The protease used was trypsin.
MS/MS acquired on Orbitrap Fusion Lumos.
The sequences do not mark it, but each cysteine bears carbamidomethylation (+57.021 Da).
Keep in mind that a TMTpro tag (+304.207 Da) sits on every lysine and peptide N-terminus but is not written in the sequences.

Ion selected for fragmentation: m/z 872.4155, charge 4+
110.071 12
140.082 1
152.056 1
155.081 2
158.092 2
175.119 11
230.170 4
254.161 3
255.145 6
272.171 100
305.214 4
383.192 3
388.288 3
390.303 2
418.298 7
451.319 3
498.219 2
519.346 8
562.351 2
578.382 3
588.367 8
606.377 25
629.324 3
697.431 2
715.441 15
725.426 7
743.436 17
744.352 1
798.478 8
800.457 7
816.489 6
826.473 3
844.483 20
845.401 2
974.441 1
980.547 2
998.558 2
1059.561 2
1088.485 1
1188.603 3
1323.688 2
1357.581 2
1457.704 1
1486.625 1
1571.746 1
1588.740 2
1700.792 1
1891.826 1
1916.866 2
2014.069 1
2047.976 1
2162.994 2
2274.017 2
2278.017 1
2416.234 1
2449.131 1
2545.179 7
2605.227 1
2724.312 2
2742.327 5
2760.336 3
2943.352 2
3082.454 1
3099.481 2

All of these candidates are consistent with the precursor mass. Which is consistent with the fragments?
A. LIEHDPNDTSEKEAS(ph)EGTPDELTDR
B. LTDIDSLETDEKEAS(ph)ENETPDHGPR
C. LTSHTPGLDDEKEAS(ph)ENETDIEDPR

C, which is LTSHTPGLDDEKEAS(ph)ENETDIEDPR. Tally of matched b and y ions: 3 for A, 4 for B and 13 for C.

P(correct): 99%
Interpreted peaks: 110.071 [imm(H)] | 155.081 [internal PG] | 158.092 [y1-NH3] | 175.119 [y1] | 254.161 [y2-H2O] | 255.145 [y2-NH3] | 272.171 [y2] | 305.214 [tag ion] | 383.192 [internal PGLD] | 390.303 [a1] | 418.298 [b1] | 498.219 [internal PGLDD] | 519.346 [b2] | 562.351 [internal EK] | 578.382 [a3] | 588.367 [b3-H2O] | 606.377 [b3] | 629.324 [y5] | 715.441 [a4] | 725.426 [b4-H2O] | 743.436 [b4] | 744.352 [y6] | 816.489 [a5] | 826.473 [b5-H2O] | 844.483 [b5] | 845.401 [y7] | 974.441 [y8] | 980.547 [b7-H2O] | 998.558 [b7] | 1088.485 [y9] | 1323.688 [b10-H2O] | 1357.581 [y12-H3PO4] | 1486.625 [y13-H3PO4] | 2014.069 [b13-H2O] | 2047.976 [y15-H3PO4] | 2162.994 [y16-H3PO4] | 2278.017 [y17-H3PO4] | 2545.179 [y20-H3PO4] | 2760.336 [b20-H3PO4] | 3082.454 [b22-H2O]